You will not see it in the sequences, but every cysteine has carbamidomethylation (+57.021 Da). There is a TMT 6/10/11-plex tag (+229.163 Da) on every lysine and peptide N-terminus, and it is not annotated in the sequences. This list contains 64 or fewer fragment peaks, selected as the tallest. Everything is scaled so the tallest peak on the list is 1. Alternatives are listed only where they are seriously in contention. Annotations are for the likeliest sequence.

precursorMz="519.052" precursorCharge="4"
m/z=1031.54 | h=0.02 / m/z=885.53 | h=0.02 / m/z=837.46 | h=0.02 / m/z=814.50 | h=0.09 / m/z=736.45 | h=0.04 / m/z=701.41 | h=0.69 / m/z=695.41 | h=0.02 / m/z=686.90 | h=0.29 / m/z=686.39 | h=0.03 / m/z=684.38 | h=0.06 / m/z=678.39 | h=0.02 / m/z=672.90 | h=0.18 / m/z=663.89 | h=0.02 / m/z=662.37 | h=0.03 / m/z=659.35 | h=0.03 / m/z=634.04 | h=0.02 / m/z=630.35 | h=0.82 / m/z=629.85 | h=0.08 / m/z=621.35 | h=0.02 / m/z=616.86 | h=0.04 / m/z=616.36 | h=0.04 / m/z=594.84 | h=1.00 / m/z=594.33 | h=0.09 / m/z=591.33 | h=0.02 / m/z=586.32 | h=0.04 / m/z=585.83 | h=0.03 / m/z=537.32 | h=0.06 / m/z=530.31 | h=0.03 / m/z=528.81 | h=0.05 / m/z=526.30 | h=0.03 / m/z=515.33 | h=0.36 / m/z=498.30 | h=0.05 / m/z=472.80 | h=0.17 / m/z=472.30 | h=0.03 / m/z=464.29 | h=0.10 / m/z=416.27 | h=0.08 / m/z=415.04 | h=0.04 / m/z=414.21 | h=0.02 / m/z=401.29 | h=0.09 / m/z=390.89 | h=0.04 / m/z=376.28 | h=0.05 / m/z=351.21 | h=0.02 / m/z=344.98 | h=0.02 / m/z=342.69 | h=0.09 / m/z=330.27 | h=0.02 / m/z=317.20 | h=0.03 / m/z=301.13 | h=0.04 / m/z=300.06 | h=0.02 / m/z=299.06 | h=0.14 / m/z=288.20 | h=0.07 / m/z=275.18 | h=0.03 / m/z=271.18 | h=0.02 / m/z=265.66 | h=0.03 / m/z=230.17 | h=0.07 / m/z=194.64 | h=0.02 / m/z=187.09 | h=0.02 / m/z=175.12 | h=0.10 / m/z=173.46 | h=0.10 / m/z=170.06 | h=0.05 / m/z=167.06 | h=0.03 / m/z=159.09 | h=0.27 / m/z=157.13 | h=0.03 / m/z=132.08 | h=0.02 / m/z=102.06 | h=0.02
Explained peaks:
mz,ion
175.12,y1 +R
288.20,y2 +L
401.29,y3 +L
515.33,y4 +N
701.41,y5 +W
351.21,y5^2+
814.50,y6 +I
885.53,y7 +A
317.20,b1 +S
416.27,b2 +V
530.31,b3 +N
472.80,b5^2+ +GK
537.32,b6^2+ +E
594.84,b7^2+ +D
630.35,b8^2+ +A
686.90,b9^2+ +I
271.18,y2-NH3
498.30,y4-NH3
684.38,y5-NH3
342.69,y5-NH3^2+
464.29,b5-NH3^2+
528.81,b6-NH3^2+
585.83,b7-H2O^2+
621.35,b8-H2O^2+
301.13,internal-WN
414.21,internal-IWN
659.35,internal-GKED
102.06,Imm-E
159.09,Imm-W
230.17,tag ion
Putative peptide: SVNGKEDAIWNLLR, probability 99%
Mods: only the fixed ones
Molecular formula: C87[13C]8H155N23[15N]2O26
Theoretical neutral mass: 2072.1784 Da
Matched intensity: 77%
Cleavages seen: 12 of 13
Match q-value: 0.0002
Protein: Lactotransferrin (LTF, P02788)
Protein positions: 278-291
Protein's organism: Homo sapiens
Order not shown by the fragments: G4-K5

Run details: Sample: Homo sapiens. Conditions of this sample: material: sperm from semen; clinical group: normal. The digestion used trypsin. Peptides were fragmented with HCD and the spectra were recorded on Orbitrap Fusion.